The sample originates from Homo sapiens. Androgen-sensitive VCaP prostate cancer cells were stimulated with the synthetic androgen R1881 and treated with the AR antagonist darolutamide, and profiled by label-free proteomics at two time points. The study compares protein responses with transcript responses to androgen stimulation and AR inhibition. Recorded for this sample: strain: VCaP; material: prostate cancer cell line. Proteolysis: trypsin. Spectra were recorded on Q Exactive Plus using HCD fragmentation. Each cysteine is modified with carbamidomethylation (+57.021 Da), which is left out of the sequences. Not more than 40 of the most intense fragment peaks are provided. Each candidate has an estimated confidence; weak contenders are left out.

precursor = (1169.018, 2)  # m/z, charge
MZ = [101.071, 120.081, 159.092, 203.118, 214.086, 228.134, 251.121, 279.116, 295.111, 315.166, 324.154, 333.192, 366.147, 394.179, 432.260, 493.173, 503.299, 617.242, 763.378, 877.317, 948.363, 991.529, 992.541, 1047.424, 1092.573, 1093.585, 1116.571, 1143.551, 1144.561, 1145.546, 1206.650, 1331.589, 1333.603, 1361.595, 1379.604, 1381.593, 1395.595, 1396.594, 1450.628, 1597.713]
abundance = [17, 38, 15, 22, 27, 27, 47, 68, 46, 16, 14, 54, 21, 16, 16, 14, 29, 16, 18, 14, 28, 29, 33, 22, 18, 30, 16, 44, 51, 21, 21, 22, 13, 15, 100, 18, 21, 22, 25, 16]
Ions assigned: 101.071 immonium Q | 120.081 immonium F | 159.092 immonium W | 295.111 b2 | 315.166 internal VQS | 333.192 y2 | 366.147 internal SMF | 394.179 b3 | 432.260 y3 | 503.299 y4 | 617.242 internal PTDTSD | 763.378 y6 | 1361.595 y12-18 | 1379.604 y12 | 1597.713 y14
Matches:
1. FM[Oxidation]VQSMFAPTDTSDMEAVWK - 85%
2. FMVQSM[Oxidation]FAPTDTSDMEAVWK - 5%
The doubt is over which residue is modified.
Chemical formula: C103H153N23O33S3
Theoretical neutral mass: 2336.0163 Da
Backbone bonds with an ion: 8 of 19
Protein: Vesicle-associated membrane protein-associated protein B/C (VAPB, O95292)
Taxon: Homo sapiens
Precursor neutral mass: 2336.021 Da